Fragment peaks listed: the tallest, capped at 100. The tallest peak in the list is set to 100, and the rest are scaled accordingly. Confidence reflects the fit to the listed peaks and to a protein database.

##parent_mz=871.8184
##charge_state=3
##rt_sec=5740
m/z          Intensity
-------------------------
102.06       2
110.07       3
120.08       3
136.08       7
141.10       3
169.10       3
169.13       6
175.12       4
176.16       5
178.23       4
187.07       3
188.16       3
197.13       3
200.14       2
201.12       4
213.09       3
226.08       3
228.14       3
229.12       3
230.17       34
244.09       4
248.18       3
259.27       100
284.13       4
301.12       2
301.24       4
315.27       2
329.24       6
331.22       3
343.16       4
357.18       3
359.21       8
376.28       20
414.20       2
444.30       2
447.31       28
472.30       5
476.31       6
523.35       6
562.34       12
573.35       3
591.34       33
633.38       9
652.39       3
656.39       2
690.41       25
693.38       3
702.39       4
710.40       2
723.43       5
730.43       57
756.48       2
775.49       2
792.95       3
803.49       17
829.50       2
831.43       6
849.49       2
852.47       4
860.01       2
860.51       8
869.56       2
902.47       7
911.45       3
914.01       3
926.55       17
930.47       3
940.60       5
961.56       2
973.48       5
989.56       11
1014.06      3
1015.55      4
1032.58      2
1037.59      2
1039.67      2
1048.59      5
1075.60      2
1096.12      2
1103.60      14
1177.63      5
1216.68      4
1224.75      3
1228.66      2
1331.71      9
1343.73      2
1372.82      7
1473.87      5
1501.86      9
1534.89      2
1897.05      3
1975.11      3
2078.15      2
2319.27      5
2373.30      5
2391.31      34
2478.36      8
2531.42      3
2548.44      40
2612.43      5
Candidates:
* [+229.1629]-ELTEEALK[+229.1629]EM[+15.9949]LEAEFK[+229.1629] | 0.90
Modifications: a TMT 6/10/11-plex tag on the N-terminus, a TMT 6/10/11-plex tag on K8, oxidation on M10 and a TMT 6/10/11-plex tag on K16; Molecular formula: C108[13C]12H196N21[15N]3O37S; Theoretical neutral mass: 2612.4228 Da; Mass error: +4.1 ppm; Cleavages seen: 14 of 15; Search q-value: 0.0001; Source protein: Cyclic di-AMP synthase CdaA (cdaA, Q45589); Measured neutral mass: 2612.433 Da; Stretches of unproven order: M10-L11
Assigned peaks: imm E 102.06 | imm F 120.08 | intact tag 230.17 | a1 331.22 | b1 359.21 | y1 376.28 | a2 444.30 | b2 472.30 | y2 523.35 | b3 573.35 | y3 652.39 | b4 702.39 | y4 723.43 | b5 831.43 | y5 852.47 | b6 902.47 | b7 1015.55 | y7-64 1048.59 | y8-64 1177.63 | b8 1372.82 | a9 1473.87 | b9 1501.86 | y9-64 1534.89 | y14-64 2078.15

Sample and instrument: The analysed material came from Bacillus subtilis PY79. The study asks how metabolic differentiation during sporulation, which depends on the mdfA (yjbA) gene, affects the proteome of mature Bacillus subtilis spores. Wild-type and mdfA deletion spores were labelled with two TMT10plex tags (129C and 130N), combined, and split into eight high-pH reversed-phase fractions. Sample details: strain: PY79; material: mature spores; extract: high pH reversed-phase peptide fraction; fraction: 3. Digestion protease: trypsin. The instrument in this experiment was Orbitrap Fusion.